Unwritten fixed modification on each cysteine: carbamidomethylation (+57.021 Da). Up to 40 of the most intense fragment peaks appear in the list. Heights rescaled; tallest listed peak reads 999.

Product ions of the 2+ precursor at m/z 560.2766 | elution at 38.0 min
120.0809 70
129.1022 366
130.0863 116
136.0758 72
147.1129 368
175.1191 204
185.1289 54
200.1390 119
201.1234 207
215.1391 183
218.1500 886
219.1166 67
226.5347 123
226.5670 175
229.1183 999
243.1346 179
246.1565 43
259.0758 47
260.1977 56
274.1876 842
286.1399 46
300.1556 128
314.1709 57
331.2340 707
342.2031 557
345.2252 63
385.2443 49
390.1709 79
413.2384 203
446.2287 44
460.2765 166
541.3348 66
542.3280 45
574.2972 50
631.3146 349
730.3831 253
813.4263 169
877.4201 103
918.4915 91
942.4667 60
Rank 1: IEM(+15.99)VGNDVAR (99%)
Modifications: oxidation on M3; Formula: C45H78N14O17S; Explained intensity: 21%; Backbone bonds with an ion: 7 of 9; Organism: Fervidobacterium pennivorans; Observed mass: 1118.539 Da; Residues whose order the peaks leave open: I1-E2, N6-D7
What each peak is:
175.1191 → y1 +R
246.1565 → y2 +A
345.2252 → y3 +V
574.2972 → y5 +ND
631.3146 → y6 +G
730.3831 → y7 +V
877.4201 → y8 +M(+15.99)
243.1346 → b2 +IE
390.1709 → b3 +M(+15.99)
813.4263 → y8-CH4SO
942.4667 → y9-CH4SO
215.1391 → a2

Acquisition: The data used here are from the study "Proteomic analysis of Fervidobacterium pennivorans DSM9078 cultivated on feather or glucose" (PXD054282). Organism of origin: Fervidobacterium pennivorans DSM 9078. The sample: strain: DSM 9078; genome: CP003260. The enzyme used for digestion was trypsin. Instrument: Orbitrap Exploris 480.